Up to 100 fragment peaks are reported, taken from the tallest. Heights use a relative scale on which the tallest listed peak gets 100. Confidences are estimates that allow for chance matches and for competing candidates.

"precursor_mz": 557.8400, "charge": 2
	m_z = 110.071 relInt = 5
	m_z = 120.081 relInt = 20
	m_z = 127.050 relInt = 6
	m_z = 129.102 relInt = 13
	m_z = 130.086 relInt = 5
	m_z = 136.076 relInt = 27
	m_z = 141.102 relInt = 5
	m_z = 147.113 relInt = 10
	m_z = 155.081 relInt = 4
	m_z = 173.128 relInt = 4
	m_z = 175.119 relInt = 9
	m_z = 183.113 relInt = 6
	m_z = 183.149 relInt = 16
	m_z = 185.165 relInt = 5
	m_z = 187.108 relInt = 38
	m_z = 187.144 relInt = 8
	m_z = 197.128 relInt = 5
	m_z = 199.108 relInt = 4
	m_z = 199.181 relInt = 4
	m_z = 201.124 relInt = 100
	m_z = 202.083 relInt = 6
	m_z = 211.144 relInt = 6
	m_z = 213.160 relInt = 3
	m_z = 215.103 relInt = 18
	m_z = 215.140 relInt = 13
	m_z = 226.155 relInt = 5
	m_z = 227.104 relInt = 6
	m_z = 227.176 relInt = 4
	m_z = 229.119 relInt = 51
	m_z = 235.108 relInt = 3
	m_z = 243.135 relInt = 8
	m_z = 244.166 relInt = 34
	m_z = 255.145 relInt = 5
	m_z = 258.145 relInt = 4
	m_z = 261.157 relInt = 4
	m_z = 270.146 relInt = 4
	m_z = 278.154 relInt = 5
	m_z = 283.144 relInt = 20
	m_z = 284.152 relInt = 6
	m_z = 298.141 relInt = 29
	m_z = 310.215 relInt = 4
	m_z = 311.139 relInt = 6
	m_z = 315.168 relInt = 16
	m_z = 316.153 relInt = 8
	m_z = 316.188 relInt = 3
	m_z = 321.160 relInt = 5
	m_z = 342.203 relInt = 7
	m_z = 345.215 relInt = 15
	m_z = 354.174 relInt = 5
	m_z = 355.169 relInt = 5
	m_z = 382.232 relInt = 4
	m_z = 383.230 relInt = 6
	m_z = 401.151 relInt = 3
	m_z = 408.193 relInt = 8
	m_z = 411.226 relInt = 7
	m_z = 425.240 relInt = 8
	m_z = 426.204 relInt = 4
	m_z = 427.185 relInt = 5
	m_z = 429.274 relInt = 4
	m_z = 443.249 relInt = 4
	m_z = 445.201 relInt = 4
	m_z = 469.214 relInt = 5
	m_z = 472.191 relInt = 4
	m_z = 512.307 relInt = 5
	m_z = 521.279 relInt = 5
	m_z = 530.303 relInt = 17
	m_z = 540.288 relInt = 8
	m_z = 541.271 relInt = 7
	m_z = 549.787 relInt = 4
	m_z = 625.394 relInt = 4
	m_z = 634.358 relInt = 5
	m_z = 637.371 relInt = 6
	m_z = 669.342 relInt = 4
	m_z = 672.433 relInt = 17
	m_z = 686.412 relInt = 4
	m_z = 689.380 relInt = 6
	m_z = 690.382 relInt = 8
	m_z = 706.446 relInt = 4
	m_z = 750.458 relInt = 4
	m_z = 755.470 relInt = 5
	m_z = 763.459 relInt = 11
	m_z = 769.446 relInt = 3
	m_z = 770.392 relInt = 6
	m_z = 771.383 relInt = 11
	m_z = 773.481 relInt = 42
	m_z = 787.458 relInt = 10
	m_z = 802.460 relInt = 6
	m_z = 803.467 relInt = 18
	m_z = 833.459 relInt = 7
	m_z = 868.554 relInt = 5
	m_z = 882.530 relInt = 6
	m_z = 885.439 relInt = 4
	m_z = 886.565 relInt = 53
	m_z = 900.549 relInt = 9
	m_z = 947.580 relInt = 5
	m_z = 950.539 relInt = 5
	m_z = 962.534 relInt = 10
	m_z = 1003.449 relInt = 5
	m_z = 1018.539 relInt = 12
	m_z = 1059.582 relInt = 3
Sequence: no reliable match

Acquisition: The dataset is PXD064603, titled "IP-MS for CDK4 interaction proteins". Species: Homo sapiens. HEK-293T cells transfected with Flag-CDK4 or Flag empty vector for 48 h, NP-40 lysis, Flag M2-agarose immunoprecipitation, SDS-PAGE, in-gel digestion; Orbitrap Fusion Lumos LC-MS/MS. Conditions of this sample: strain: HEK-293T; material: cells; genotype: Flag empty vector; treatment: anti-Flag immunoprecipitation; time: 48 h after transfection; extract: Flag M2-agarose pull-down, SDS-PAGE. The digest was prepared with trypsin. The instrument was Orbitrap Fusion Lumos, and the fragmentation method was HCD.